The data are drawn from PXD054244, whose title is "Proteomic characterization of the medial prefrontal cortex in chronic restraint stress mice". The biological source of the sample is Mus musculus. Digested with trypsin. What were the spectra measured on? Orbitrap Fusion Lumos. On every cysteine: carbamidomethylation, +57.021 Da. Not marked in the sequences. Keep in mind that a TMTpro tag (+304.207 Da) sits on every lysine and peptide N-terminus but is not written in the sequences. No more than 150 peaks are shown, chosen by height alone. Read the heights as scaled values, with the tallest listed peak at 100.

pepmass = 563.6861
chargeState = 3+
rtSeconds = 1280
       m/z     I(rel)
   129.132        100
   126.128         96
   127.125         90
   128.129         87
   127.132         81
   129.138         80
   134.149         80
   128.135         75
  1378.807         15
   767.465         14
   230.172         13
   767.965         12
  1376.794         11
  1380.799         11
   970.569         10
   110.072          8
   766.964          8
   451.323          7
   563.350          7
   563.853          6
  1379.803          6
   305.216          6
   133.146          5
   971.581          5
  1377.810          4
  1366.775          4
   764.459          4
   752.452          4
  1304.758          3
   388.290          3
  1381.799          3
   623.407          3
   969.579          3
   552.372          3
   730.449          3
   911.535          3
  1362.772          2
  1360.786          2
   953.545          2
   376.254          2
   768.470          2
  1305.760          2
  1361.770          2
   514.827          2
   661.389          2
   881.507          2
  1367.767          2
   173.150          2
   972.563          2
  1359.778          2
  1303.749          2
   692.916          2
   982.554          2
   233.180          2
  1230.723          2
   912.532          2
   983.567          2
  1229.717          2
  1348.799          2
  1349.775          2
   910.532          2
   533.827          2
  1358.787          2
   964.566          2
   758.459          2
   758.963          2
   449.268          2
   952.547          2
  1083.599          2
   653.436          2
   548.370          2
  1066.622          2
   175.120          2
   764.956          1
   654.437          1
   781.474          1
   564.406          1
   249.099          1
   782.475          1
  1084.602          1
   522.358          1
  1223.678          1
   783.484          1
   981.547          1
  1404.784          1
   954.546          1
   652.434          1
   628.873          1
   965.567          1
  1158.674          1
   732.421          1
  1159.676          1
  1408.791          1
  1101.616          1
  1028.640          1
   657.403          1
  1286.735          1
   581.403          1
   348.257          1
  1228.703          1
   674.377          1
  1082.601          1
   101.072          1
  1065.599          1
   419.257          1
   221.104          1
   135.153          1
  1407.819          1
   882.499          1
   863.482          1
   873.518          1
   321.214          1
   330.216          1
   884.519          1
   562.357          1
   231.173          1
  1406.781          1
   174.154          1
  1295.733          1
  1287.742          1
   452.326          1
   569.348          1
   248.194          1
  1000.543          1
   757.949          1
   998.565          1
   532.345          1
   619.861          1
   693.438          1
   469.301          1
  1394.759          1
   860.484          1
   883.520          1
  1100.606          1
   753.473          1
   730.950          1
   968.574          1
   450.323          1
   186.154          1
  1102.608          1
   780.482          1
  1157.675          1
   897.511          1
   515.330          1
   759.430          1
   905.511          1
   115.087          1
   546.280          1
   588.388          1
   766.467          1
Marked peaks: 451.323 y1 +K; 552.372 y2 +T; 623.407 y3 +A; 752.452 y4 +E; 881.507 y5 +E; 657.403 y6²⁺ +K; 376.254 b1 +A; 469.301 b3²⁺ +KE; 533.827 b4²⁺ +E; 569.348 b5²⁺ +A; 619.861 b6²⁺ +T; 863.482 y5-H2O; 348.257 a1; 305.216 cleaved tag; 126.128 reporter; 127.125 reporter; 127.132 reporter; 128.129 reporter; 128.135 reporter; 129.132 reporter; 129.138 reporter; 133.146 reporter; 134.149 reporter; 135.153 reporter; 452.326 y1+i
Ranked matches: {"AKEEATK": 0.90}
Modifications: only the fixed ones
Chemical formula: C56[13C]21H132N12[15N]6O22
Monoisotopic mass: 1688.0290 Da
Error: +4.4 ppm
Matched intensity: 72%
Backbone bonds with an ion: 6 of 6
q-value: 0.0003
Organism: Mus musculus
Order not shown by the fragments: none